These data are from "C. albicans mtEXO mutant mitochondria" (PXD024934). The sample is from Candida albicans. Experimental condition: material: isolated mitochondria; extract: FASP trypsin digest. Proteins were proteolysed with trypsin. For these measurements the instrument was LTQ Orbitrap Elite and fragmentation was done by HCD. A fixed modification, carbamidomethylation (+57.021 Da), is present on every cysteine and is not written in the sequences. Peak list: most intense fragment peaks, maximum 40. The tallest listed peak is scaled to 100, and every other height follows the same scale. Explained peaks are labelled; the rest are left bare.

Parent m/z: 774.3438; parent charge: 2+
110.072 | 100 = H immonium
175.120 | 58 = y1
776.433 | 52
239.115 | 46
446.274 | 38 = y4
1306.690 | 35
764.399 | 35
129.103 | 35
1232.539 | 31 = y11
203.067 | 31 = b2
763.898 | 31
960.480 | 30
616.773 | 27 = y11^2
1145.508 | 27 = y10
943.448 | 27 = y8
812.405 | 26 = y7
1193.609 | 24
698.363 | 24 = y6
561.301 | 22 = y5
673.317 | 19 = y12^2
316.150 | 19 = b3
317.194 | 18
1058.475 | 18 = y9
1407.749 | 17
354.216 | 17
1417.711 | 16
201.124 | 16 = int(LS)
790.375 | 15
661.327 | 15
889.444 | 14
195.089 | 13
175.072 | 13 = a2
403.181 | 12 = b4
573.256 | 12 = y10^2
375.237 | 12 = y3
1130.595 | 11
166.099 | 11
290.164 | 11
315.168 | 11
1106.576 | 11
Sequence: SDLSSDMNHDASIR - secure, 99%
Chemical formula: C60H98N20O26S | Error: +3.1 ppm | Protein: Rho family GTPase (CRL1, Q5A904) | Precursor neutral mass: 1546.673 Da | Order taken from the database: S1-D2, S12-I13